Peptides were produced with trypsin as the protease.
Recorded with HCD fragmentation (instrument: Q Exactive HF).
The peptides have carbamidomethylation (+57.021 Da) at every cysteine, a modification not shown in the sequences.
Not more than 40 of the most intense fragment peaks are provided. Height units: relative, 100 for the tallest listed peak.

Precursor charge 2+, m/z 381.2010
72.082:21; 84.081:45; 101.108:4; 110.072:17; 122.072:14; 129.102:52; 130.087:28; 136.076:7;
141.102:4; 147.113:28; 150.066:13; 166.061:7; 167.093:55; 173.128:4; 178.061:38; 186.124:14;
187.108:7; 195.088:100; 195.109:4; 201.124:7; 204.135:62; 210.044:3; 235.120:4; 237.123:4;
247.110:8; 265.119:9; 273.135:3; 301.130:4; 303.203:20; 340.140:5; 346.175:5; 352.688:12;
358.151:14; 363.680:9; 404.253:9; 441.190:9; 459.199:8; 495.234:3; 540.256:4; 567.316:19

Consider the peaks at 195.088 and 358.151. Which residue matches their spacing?
The gap is 163.063, which matches tyrosine (Y), residue mass 163.063.

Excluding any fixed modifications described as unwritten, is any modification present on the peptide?
Modifications to report: none.

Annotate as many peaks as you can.
  147.11 y1
  204.14 y2
  303.20 y3
  404.25 y4
  567.32 y5
  352.69 y6(2+)
  195.09 b2
  358.15 b3
  459.20 b4
  129.10 y1-H2O
  130.09 y1-NH3
  186.12 y2-H2O
  187.11 y2-NH3
  340.14 b3-H2O
  441.19 b4-H2O
  540.26 b5-H2O
  167.09 a2
  173.13 internal-TV-CO
  201.12 internal-TV
  237.12 internal-YT-CO
  247.11 internal-YT-H2O
  265.12 internal-YT
  273.14 internal-HY-CO
  301.13 internal-HY
  72.08 imm. V
  84.08 imm. K-NH3
  101.11 imm. K
  110.07 imm. H
  136.08 imm. Y

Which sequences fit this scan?
GHYTVGK - near certain

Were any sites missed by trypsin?
Missed cleavages: none.

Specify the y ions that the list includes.
y1, y2, y3, y4, y5 and y6.